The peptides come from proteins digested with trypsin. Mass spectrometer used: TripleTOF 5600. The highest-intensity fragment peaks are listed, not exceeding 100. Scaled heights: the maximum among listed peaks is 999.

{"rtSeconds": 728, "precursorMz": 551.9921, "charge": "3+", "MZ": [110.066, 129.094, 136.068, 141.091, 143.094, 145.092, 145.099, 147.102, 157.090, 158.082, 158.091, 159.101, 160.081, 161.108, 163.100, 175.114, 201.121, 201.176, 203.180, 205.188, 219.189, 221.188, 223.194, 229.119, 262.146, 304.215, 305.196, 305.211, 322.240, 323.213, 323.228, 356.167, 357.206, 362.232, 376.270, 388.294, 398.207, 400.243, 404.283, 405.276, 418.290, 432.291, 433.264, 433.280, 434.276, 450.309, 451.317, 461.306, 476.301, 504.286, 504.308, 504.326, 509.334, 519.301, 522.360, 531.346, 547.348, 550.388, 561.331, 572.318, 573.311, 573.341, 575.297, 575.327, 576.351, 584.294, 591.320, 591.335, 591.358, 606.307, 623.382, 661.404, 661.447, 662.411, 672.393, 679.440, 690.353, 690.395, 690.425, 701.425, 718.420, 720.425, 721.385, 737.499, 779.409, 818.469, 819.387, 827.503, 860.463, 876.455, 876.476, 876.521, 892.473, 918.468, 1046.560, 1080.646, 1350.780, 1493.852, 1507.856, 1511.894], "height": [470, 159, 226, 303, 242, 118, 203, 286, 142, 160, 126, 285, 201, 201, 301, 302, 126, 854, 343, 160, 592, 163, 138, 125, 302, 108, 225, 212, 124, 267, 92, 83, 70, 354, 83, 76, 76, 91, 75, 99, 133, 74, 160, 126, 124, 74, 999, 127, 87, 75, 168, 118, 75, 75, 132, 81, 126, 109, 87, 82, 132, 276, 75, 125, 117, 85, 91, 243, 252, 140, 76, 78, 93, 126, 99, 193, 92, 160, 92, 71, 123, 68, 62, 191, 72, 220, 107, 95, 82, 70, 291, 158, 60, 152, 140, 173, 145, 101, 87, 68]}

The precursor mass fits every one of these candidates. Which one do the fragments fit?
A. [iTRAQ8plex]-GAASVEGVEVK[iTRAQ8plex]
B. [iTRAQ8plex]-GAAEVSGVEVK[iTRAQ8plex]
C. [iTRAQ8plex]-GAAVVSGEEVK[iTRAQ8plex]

[iTRAQ8plex]-GAASVEGVEVK[iTRAQ8plex] (A).

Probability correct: 99%
Peaks accounted for:
- y1+, 451.317
- b1+, 362.232
- b7+, 876.476
- b4-H2O+, 573.341
- b4+, 591.335
- intact tag, 305.211
- y3+, 679.440
- b3+, 504.308
- b2+, 433.264
- b5+, 690.395
- y3-NH3+, 662.411
- y2+, 550.388
- b5-H2O+, 672.393
- a2+, 405.276